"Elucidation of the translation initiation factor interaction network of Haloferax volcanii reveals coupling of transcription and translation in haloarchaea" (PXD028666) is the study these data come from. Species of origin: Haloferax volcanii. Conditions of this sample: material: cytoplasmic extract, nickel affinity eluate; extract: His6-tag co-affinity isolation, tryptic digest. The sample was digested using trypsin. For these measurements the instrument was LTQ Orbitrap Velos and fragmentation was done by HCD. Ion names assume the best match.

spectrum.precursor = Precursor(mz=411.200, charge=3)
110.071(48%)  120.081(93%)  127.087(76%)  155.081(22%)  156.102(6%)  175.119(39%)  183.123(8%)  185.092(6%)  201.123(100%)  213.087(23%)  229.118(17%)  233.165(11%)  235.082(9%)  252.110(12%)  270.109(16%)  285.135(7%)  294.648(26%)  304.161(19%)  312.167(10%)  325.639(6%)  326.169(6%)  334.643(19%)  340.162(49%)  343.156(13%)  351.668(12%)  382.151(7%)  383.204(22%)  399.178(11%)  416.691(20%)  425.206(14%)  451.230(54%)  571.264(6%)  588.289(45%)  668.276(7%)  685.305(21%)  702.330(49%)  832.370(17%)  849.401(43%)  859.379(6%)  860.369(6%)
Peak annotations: 110.071 -> immonium H | 120.081 -> immonium F | 127.087 -> a2 | 155.081 -> b2 | 175.119 -> y1 | 185.092 -> PD-28 internal | 201.123 -> DL-28 internal | 213.087 -> PD internal | 229.118 -> DL internal | 252.110 -> NH internal | 270.109 -> b3 | 285.135 -> HF internal | 294.648 -> y4^2 | 304.161 -> y2 | 326.169 -> PDL internal | 343.156 -> y5-17^2 | 351.668 -> y5^2 | 399.178 -> FNH internal | 416.691 -> y6-17^2 | 425.206 -> y6^2 | 451.230 -> y3 | 571.264 -> y4-17 | 588.289 -> y4 | 685.305 -> y5-17 | 702.330 -> y5 | 832.370 -> y6-17 | 849.401 -> y6
Proposed sequence: GPDLFNHFER
Conf.: 0.99
Intensity explained: 83% | Precursor neutral mass: 1230.578 Da | Residues the ladder does not order: G1-P2